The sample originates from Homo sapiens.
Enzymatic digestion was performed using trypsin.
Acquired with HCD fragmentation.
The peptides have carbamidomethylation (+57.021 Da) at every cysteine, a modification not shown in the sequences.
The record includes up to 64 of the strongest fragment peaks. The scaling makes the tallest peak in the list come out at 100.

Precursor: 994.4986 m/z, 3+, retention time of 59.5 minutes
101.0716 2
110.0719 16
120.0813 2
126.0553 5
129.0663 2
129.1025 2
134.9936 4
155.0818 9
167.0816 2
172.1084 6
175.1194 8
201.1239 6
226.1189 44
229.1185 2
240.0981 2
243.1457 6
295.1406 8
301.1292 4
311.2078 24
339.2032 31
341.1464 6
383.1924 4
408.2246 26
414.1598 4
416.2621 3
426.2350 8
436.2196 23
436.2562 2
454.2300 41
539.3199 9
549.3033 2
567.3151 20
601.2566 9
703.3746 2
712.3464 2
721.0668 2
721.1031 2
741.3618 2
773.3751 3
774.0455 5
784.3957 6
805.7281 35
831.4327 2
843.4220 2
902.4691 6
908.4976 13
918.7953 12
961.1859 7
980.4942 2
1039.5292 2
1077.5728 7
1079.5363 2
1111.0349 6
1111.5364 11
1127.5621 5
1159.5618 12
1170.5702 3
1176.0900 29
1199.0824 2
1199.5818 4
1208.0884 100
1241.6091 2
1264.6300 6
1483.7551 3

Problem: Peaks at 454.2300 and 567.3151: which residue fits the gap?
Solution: They sit 113.0851 apart, and that matches leucine or isoleucine (L/I) (residue mass 113.0841).

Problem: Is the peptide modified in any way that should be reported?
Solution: Yes. Present: oxidation on M10.

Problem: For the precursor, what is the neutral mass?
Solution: (m/z − 1.00728) × 3 = 2980.474 Da.

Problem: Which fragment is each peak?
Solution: 101.07 = Q immonium | 110.07 = H immonium | 129.07 = GA internal | 155.08 = PG internal | 175.12 = y1 | 201.12 = a2 | 226.12 = PGA internal | 229.12 = b2 | 339.20 = LPGA internal | 383.19 = b4 | 416.26 = y3 | 426.24 = a5 | 436.22 = b5-H2O | 436.26 = PGAIP internal | 454.23 = b5 | 539.32 = a6 | 549.30 = b6-H2O | 567.32 = b6 | 703.37 = y6 | 741.36 = b15-H2O++ | 831.43 = y7 | 902.47 = y8 | 1039.53 = y9 | 1111.03 = y20++ | 1111.54 = y20++ M+1 | 1127.56 = y21-CH4SO++ | 1159.56 = y21++ | 1170.57 = y10 | 1176.09 = y22-CH4SO++ | 1199.08 = y22-H2O++ | 1199.58 = y22-NH3++ | 1208.09 = y22++ | 1241.61 = y11 | 1264.63 = y23++

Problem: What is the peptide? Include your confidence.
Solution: DLPGAIPPPM(+15.99)SAAHQLQAMHAQSAELQR
Confidence: high, 98%

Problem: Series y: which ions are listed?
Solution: y1, y3, y6, y7, y8, y9, y10, y11, y20, y21, y22 and y23.

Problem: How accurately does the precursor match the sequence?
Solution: Calc. m/z 994.4955, error +3.1 ppm.

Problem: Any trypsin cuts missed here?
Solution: None.

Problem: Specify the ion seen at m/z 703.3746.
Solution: m/z 703.3746 = y6; the last 6 residues (SAELQR), charge 1+.